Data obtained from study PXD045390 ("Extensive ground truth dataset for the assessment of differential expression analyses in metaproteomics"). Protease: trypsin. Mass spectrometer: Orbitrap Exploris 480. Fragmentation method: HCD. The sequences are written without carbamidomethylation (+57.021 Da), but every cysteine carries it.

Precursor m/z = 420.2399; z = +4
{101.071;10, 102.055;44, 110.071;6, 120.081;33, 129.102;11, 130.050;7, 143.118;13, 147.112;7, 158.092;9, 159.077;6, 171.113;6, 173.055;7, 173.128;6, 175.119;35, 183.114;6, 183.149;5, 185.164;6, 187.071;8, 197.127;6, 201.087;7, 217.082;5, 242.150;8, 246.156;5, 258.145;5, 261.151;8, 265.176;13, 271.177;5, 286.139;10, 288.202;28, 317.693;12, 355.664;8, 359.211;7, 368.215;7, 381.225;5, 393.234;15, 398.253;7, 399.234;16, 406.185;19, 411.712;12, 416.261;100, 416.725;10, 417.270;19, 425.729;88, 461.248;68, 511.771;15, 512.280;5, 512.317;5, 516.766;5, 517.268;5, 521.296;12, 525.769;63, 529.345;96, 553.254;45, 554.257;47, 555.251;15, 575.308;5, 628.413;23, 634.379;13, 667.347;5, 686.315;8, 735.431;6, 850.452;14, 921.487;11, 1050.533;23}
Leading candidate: RVHQLTDAEVLQIR
Confidence: 99%
Modifications: none | Theoretical neutral mass: 1676.9322 Da | Cleavages seen: 11 of 13 | Observed mass: 1676.930 Da | Stretches of unproven order: R1-H3
Assignments:
{101.071;10 immonium Q, 102.055;44 immonium E, 110.071;6 immonium H, 120.081;33 b2-17^2+, 129.102;11 ?, 130.050;7 ?, 143.118;13 ?, 147.112;7 ?, 158.092;9 y1-17, 159.077;6 int DA-28, 171.113;6 ?, 173.055;7 ?, 173.128;6 ?, 175.119;35 y1, 183.114;6 ?, 183.149;5 ?, 185.164;6 ?, 187.071;8 int DA, 197.127;6 ?, 201.087;7 int AE, 217.082;5 int TD, 242.150;8 int QL, 246.156;5 ?, 258.145;5 ?, 261.151;8 b4^2+, 265.176;13 y4^2+, 271.177;5 y2-17, 286.139;10 ?, 288.202;28 y2, 317.693;12 b5^2+, 355.664;8 ?, 359.211;7 b6-18^2+, 368.215;7 b6^2+, 381.225;5 ?, 393.234;15 b3, 398.253;7 y3-18, 399.234;16 y3-17, 406.185;19 ?, 411.712;12 ?, 416.261;100 y3, 416.725;10 b7-18^2+, 417.270;19 ?, 425.729;88 b7^2+, 461.248;68 b8^2+, 511.771;15 ?, 512.280;5 ?, 512.317;5 y4-17, 516.766;5 b9-18^2+, 517.268;5 b9-18^2+ M+1, 521.296;12 b4, 525.769;63 b9^2+, 529.345;96 y4, 553.254;45 ?, 554.257;47 ?, 555.251;15 ?, 575.308;5 b10^2+, 628.413;23 y5, 634.379;13 b5, 667.347;5 ?, 686.315;8 ?, 735.431;6 b6, 850.452;14 b7, 921.487;11 b8, 1050.533;23 b9}